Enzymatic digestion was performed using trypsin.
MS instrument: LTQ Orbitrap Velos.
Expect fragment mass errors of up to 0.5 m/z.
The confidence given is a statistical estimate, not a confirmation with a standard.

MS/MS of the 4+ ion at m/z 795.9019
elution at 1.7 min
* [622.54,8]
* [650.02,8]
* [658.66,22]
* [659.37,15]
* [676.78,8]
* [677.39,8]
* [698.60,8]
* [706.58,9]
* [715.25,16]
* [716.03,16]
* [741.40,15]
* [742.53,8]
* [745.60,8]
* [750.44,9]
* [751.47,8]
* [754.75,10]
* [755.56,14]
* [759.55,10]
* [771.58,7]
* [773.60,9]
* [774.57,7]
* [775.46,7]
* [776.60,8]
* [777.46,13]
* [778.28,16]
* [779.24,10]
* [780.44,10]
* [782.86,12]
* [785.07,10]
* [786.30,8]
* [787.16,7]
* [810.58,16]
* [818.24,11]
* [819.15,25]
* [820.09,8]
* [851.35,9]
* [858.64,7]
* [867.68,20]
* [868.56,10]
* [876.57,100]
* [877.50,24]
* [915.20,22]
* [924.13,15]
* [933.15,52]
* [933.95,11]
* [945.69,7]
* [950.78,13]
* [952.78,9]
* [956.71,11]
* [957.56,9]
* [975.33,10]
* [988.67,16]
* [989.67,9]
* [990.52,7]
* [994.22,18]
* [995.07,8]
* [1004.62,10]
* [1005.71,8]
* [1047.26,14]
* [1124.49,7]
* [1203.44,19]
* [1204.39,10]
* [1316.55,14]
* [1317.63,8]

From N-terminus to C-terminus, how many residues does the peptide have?
Its length is 27 residues.

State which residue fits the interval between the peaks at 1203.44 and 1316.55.
The peaks are 113.11 apart, matching leucine or isoleucine (L/I) with residue mass 113.08.

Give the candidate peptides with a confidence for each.
SLLTNETSELDLLDQRPFEQTDFDILK (prob. 99%)

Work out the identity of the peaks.
750.44 [y_6] | 851.35 [y_7] | 819.15 [y_13^2+] | 876.57 [y_14^2+] | 933.15 [y_15^2+] | 1047.26 [y_17^2+] | 698.60 [y_17^3+] | 975.33 [b_9] | 1203.44 [b_11] | 1316.55 [b_12] | 715.25 [b_13^2+] | 915.20 [b_16^2+] | 1204.39 [b_11 iso1] | 1317.63 [b_12 iso1]

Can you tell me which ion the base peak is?
m/z 876.57: y_14^2+, the last 14 residues (DQRPFEQTDFDILK), charge 2+.